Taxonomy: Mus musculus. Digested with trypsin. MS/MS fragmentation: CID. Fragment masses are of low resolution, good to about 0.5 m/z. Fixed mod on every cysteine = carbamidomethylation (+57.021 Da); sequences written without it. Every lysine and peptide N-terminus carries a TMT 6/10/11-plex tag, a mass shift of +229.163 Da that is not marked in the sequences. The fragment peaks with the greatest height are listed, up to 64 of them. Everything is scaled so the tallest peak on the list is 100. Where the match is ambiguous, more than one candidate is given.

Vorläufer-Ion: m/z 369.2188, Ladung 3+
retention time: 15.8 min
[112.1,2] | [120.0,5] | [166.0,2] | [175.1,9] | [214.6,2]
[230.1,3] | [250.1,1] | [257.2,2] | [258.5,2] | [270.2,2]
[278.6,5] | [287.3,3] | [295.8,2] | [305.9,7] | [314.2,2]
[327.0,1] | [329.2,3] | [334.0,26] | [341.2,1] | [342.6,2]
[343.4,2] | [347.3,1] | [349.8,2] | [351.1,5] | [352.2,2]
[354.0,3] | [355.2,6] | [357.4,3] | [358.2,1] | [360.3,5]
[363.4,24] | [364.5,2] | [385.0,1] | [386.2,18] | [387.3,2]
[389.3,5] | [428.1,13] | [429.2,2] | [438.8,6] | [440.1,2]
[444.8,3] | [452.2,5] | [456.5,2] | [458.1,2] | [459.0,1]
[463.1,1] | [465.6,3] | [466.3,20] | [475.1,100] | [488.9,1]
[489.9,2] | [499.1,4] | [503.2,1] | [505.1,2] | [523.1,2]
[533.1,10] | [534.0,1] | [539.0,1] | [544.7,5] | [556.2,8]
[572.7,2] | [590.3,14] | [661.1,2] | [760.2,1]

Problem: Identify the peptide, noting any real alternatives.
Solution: VGFGANRR, probability 99%

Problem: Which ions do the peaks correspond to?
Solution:
F immonium	120.0
y1	175.1
b4^2	295.8
b1	329.2
prec-H2O^3	363.4
b2	386.2
b2 M+1	387.3
y7^2	389.3
y3-NH3	428.1
y3-NH3 M+1	429.2
b7^2	466.3
b3	533.1
b3 M+1	534.0
y5-NH3	556.2
b4	590.3

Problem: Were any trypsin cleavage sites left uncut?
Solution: The peptide has 1, after R7.

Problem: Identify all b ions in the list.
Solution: b1, b2, b3, b4 and b7.

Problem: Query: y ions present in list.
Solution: y1 and y7.